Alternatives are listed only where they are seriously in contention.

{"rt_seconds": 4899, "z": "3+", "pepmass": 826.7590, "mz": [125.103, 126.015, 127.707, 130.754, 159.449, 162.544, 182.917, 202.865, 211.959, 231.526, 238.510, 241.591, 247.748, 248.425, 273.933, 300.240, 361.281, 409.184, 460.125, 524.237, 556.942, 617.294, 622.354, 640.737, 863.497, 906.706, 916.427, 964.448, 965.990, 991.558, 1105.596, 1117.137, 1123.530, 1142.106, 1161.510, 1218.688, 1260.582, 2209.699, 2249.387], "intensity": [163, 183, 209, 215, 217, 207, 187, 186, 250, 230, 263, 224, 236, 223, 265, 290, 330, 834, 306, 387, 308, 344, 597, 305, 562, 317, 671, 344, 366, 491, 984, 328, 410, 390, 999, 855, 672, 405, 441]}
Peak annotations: y5 = 622.354, y7 = 863.497, y8 = 991.558, y9 = 1105.596, y10 = 1218.688, b7²⁺ = 409.184, b8 = 916.427, b9²⁺ = 524.237, b10 = 1161.510, b11 = 1260.582
Likeliest peptide: HQIEGHDVMNVINQLQTLFNK
Conf.: 90%
Runners-up: nothing close
Modifications: none
Formula: C108H172N32O33S
Calculated monoisotopic mass: 2477.2485 Da
Mass error: +2.7 ppm
Share of listed intensity explained: 46%
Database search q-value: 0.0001
Taxon: Staphylococcus aureus
Observed mass: 2477.255 Da
Order taken from the database: H1-D7, L15-Q16, T17-K21

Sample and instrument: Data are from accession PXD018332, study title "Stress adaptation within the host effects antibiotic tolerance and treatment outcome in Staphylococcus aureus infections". The specimen is from Staphylococcus aureus. Insoluble protein fraction digested with trypsin by microwave-assisted digestion (60°C, 30 min), dried, dissolved in 0.1% formic acid; nanoAcquity UPLC coupled to Q Exactive, HCD fragmentation. Sample details: extract: insoluble protein fraction, trypsin digest. The protein sample was treated with trypsin for digestion. Tandem mass spectra were obtained on Q Exactive.